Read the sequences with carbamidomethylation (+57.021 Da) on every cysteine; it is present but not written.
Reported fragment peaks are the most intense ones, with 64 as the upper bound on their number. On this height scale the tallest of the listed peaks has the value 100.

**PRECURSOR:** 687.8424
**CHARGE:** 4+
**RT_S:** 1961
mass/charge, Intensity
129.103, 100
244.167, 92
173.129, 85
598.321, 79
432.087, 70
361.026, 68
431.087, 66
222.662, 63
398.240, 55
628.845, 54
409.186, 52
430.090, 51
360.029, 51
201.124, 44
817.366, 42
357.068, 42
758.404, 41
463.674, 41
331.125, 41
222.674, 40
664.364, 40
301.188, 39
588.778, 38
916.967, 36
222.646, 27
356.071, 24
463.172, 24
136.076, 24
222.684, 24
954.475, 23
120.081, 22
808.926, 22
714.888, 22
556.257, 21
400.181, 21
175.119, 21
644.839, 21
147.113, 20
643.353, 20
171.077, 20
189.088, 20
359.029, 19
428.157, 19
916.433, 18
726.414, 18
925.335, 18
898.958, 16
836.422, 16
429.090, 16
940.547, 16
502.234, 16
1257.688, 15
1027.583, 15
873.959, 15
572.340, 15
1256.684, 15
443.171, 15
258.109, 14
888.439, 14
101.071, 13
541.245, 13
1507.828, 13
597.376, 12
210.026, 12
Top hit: NQRPSSM[+15.9949]VSETSTAGTASTLEAKPGPK - near certain, 99%
Calculated monoisotopic mass: 2747.3396 Da; Cleavages seen: 16 of 26; From protein: Pleckstrin homology domain-containing family A member 7 (PLEKHA7, Q6IQ23); Protein's organism: Homo sapiens; Measured neutral mass: 2747.340 Da; Order not fixed by the main ion series: N1-M7, G15-A17, T19-L20, A22-K23
Peak labels: 129.10: y1-18; 244.17: y2; 398.24: y4; 628.85: y13^2+; 409.19: b7^2+; 817.37: b7; 758.40: y16^2+; 664.36: y14^2+; 301.19: y3; 916.97: y19^2+; 808.93: y17^2+; 714.89: y15^2+; 400.18: b7-18^2+; 147.11: y1; 916.43: b8; 726.41: y7; 940.55: y9; 502.23: b9^2+; 1257.69: y13 iso1; 1027.58: y10; 1256.68: y13; 888.44: a8; 101.07: immonium Q; 597.38: y6

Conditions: Source species: Homo sapiens. Recorded for this sample: material: bladder tissue; method: LC-MS/MS, Q Exactive HF. Digested with trypsin. Tandem mass spectra were obtained by HCD.